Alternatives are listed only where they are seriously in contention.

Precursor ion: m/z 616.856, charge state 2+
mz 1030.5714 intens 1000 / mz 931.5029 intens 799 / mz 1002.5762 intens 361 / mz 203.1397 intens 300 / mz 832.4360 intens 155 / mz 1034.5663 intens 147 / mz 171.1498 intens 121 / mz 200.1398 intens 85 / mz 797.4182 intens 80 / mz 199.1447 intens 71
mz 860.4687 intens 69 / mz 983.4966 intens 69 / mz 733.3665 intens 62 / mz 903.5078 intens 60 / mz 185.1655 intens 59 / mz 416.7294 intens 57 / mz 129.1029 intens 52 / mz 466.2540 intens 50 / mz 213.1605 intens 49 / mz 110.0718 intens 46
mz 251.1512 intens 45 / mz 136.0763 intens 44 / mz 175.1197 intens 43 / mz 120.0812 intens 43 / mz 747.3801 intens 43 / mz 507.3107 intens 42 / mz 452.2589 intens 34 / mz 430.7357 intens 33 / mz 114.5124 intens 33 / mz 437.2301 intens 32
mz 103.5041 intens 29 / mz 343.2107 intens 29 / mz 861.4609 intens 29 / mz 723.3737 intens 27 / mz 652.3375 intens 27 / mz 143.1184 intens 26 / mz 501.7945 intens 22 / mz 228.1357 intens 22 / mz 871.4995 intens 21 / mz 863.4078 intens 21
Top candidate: VVYNRDLAVIA, confident
Molecular formula: C56H93N15O16
Theoretical neutral mass: 1231.6925 Da
Share of listed intensity explained: 74%
Backbone bonds with an ion: 6 of 10
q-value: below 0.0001
Precursor neutral mass: 1231.697 Da
Stretches of unproven order: N4-D6, I10-A11
Peaks accounted for:
136.0763 Y immonium
171.1498 a2
185.1655 internal VI-28
199.1447 b2
203.1397 y2
213.1605 internal VI
430.7357 b7^2
466.2540 b8^2
747.3801 b6
860.4687 b7
871.4995 y8
903.5078 a8
931.5029 b8
1002.5762 a9
1030.5714 b9
1034.5663 y9

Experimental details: The sample is from Desulfofundulus sp. TPOSR. Recorded for this sample: strain: TPOSR (DSM 110707); genome: GCF_011393055.1; material: cells; treatment: lactate (20 mM) as electron donor; time: mid-exponential phase. Protease: trypsin. Fragmentation by HCD; spectra measured on Orbitrap Exploris 480.